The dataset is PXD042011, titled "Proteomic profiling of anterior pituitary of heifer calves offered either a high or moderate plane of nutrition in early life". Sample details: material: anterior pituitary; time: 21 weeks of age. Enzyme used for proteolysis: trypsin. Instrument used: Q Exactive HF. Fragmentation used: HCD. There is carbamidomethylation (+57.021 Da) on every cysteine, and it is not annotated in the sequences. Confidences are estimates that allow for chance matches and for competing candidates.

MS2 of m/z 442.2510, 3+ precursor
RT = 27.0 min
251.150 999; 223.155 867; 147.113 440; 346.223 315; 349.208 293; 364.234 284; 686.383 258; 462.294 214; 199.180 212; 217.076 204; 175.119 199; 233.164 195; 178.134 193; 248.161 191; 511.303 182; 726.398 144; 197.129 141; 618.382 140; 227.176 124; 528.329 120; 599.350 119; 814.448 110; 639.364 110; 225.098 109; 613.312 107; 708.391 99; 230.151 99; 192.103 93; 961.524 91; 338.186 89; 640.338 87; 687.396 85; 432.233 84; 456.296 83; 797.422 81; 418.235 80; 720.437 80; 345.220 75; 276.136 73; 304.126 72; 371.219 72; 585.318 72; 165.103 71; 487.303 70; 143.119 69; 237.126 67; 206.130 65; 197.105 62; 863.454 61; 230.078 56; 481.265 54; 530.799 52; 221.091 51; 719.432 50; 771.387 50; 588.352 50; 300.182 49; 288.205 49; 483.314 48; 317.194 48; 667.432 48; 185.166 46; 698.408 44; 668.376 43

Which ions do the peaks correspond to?
y1+ = 147.113, internal SH-CO = 197.105, internal LL-CO = 199.180, a2+ = 223.155, internal SH = 225.098, internal LL = 227.176, y2-H2O+ = 230.151, y2+ = 248.161, b2+ = 251.150, internal FQ = 276.136, y5++ = 300.182, internal SHI = 338.186, b3-H2O+ = 346.223, y3+ = 349.208, b3+ = 364.234, b7++ = 432.233, y4+ = 462.294, y8++ = 481.265, b4+ = 511.303, y5+ = 599.350, b5+ = 639.364, y6-H2O+ = 668.376, y6+ = 686.383, b6-H2O+ = 708.391, b6+ = 726.398, y7-NH3+ = 797.422, y7+ = 814.448, b7+ = 863.454, y8+ = 961.524

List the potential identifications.
HLLFQSHITTK (almost certain, 99%)

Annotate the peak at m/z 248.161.
The ion y2+ gives the peak at m/z 248.161; it corresponds to the last 2 residues (TK), charge 1+.

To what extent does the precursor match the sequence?
Against the calculated m/z of 442.2506, the error is +0.9 ppm.